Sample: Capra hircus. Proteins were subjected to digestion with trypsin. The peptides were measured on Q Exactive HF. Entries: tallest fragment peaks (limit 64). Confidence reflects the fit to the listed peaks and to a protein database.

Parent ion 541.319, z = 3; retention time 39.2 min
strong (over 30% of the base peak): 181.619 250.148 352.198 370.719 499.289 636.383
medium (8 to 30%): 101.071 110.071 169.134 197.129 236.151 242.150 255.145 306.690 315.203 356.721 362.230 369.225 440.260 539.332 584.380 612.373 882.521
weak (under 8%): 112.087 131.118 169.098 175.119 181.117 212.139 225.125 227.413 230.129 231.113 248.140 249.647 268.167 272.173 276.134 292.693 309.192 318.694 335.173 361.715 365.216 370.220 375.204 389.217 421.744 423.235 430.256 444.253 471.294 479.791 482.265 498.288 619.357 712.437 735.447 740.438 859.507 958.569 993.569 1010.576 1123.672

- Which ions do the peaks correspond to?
  y1 +R: 175.119
y2 +P: 272.173
y3 +P: 369.225
y4 +A: 440.260
y5 +V: 539.332
y6 +P: 636.383
y6^2+: 318.694
y7 +V: 735.447
y8 +F: 882.521
y9 +Q: 1010.576
y10 +L: 1123.672
b1 +[iTRAQ8plex]-H[Carbamidomethyl]: 499.289
b1^2+: 250.148
b2 +L: 612.373
b2^2+: 306.690
b3 +Q: 740.438
b3^2+: 370.719
b4^2+ +F: 444.253
y2-NH3: 255.145
y3-NH3: 352.198
y4-NH3: 423.235
y6-NH3: 619.357
y9-NH3: 993.569
b3-H2O^2+: 361.715
a1: 471.294
a2: 584.380
a3: 712.437
internal-AP: 169.098
internal-VP-CO: 169.134
internal-VP: 197.129
internal-LQ: 242.150
internal-QF-CO: 248.140
internal-PVA: 268.167
internal-QF: 276.134
internal-PVAP: 365.216
internal-QFV: 375.204
internal-LQF: 389.217
Imm-Q: 101.071
Imm-H: 110.071
Imm-R-NH3: 112.087

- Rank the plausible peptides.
  [iTRAQ8plex]-H[Carbamidomethyl]LQFVPVAPPR
Match probability: 90%

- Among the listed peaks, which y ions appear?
  y1, y2, y3, y4, y5, y6, y7, y8, y9 and y10.

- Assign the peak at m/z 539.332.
  Identity of m/z 539.332: y5 - the last 5 residues (VAPPR), charge 1+.

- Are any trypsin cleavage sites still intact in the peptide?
  No missed cleavages.

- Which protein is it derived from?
  Dystroglycan 1 (DAG1, A0A452ESY5), residues 715 to 725; number of other genes with the same peptide: 2.